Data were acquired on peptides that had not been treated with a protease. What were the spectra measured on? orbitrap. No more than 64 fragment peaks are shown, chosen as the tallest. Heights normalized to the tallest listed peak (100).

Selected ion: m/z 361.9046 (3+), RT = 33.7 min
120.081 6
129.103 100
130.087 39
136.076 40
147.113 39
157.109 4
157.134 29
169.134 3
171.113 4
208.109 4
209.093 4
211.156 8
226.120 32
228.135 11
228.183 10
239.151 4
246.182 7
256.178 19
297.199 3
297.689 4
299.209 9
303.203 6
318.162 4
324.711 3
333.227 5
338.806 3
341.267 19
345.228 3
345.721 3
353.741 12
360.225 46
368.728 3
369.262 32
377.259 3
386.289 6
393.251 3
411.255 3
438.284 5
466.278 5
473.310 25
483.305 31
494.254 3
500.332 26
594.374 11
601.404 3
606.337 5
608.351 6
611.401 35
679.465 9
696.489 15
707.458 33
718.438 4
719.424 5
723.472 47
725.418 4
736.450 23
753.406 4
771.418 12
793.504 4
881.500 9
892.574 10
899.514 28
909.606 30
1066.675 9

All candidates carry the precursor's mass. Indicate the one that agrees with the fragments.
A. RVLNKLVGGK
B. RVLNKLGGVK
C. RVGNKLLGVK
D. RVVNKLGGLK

It's B: RVLNKLGGVK. Number of matched b and y ions: 8 for A, 10 for B, 4 for C and 2 for D.

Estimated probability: 99%
Fragment assignments: 147.113 [y(1)+], 246.182 [y(2)+], 303.203 [y(3)+], 360.225 [y(4)+], 473.310 [y(5)+], 601.404 [y(6)+], 256.178 [b(2)+], 369.262 [b(3)+], 483.305 [b(4)+], 611.401 [b(5)+], 129.103 [y(1)-H2O+], 130.087 [y(1)-NH3+], 239.151 [b(2)-NH3+], 120.081 [b(2)-NH3++], 466.278 [b(4)-NH3+], 594.374 [b(5)-NH3+], 297.199 [b(5)-H2O++], 297.689 [b(5)-NH3++], 707.458 [b(6)-NH3+], 353.741 [b(6)-H2O++], 411.255 [b(8)-NH3++], 228.183 [a(2)+], 341.267 [a(3)+], 171.113 [int LG], 228.135 [int LN], 299.209 [int KLG]